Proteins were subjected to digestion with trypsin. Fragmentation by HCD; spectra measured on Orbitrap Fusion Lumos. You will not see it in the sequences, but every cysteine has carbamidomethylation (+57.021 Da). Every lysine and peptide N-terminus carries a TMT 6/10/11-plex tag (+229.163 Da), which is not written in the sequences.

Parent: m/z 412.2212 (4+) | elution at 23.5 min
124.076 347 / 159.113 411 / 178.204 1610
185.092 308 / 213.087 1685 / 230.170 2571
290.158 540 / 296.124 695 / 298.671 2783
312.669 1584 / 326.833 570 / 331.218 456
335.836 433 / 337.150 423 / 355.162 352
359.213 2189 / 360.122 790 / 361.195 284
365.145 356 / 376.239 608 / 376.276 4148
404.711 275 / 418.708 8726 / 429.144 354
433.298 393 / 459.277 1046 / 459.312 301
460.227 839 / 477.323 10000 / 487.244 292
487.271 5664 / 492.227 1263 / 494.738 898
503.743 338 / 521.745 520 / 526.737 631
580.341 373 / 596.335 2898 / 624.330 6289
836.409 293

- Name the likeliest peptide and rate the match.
  EQHPDM(+15.99)SVTK 99%

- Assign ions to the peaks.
  185.092 [internal PD-CO]; 213.087 [internal PD]; 230.170 [whole tag]; 312.669 [b3^2]; 331.218 [a1]; 359.213 [b1]; 360.122 [internal PDM(+15.99)]; 361.195 [b4^2]; 376.276 [y1]; 418.708 [b5^2]; 459.277 [a2]; 459.312 [y2-H2O]; 477.323 [y2]; 487.271 [b2]; 492.227 [b6^2]; 526.737 [b7-H2O^2]; 596.335 [a3]; 624.330 [b3]; 836.409 [b5]

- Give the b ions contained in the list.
  b1, b2, b3, b4, b5 and b6.

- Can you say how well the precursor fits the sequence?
  +0.6 ppm, based on a calculated m/z of 412.2210.

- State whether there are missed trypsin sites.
  No.

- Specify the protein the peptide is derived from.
  Band 4.1-like protein 3 (Epb41l3, Q9WV92), residues 904 to 913 (not unique: other genes encoding it, 1).